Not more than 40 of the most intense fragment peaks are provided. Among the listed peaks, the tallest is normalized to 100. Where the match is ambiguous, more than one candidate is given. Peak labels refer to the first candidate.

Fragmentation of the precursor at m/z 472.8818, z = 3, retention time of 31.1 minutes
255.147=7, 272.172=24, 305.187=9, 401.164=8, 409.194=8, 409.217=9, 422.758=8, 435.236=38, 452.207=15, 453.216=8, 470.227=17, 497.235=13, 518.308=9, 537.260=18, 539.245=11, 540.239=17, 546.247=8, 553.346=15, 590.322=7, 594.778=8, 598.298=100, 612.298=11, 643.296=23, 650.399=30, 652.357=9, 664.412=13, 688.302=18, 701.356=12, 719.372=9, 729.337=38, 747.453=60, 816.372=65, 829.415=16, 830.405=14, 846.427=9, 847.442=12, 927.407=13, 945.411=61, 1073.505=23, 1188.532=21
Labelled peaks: y2 = 272.172, y3 = 435.236, y4 = 598.298, y5 = 729.337, y6 = 816.372, y7 = 945.411, y8 = 1073.505, y8^2 = 537.260, y9 = 1188.532, y9^2 = 594.778, y10^2 = 643.296, b6 = 688.302, y2-NH3 = 255.147, y7-H2O = 927.407, b7-H2O^2 = 401.164, internal PDKE = 470.227
Top candidate: MPDKESMYYPR (99%)
Calculated mass: 1415.6214 Da; Mass error: +1.6 ppm; Bond coverage: 9 of 10; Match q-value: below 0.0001; From protein: Ganglioside-induced differentiation-associated protein 1 (GDAP1, Q8TB36); Organism: Homo sapiens; Precursor neutral mass: 1415.624 Da; Stretches of unproven order: P10-R11

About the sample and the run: The sample originates from Homo sapiens. Recorded for this sample: material: cerebral cortex; clinical group: chronic traumatic encephalopathy; extract: sarkosyl-insoluble fraction. Proteins were subjected to digestion with trypsin. Data were collected on timsTOF Pro.